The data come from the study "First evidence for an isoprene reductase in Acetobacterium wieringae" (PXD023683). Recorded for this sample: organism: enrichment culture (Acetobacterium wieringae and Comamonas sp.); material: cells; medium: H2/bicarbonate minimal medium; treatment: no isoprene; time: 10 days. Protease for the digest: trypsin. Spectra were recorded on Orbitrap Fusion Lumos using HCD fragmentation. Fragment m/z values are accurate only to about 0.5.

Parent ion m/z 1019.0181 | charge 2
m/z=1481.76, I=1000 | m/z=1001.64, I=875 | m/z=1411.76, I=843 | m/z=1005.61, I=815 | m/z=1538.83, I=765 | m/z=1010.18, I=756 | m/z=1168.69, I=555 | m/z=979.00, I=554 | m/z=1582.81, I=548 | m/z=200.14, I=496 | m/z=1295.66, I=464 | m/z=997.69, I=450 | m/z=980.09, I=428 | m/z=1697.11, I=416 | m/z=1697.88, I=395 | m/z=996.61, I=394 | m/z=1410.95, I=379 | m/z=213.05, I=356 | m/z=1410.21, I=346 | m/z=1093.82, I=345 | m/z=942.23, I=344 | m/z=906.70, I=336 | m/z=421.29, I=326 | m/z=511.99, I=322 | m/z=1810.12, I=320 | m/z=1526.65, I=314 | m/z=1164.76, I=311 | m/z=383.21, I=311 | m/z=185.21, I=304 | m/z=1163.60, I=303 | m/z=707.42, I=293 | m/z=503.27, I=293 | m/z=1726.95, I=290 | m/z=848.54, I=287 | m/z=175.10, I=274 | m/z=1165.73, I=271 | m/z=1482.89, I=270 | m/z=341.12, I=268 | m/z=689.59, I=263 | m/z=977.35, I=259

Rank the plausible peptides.
1) QVLNTADMANMNSIIFVR | 99%

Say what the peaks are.
175.10 = y1 | 200.14 = a2 | 341.12 = b3 | 421.29 = y3 | 848.54 = y7 | 1010.18 = p-18^2+ | 1093.82 = y9 | 1164.76 = y10 | 1165.73 = y10 isotope | 1295.66 = y11 | 1410.95 = y12 | 1481.76 = y13 | 1482.89 = y13 isotope | 1582.81 = y14 | 1697.11 = y15 | 1810.12 = y16

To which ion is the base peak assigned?
What appears at m/z 1481.76 is y13, namely the last 13 residues (ADMANMNSIIFVR), charge 1+.

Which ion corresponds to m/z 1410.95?
At m/z 1410.95: y12, corresponding to the last 12 residues (DMANMNSIIFVR), charge 1+.

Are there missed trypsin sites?
No missed sites.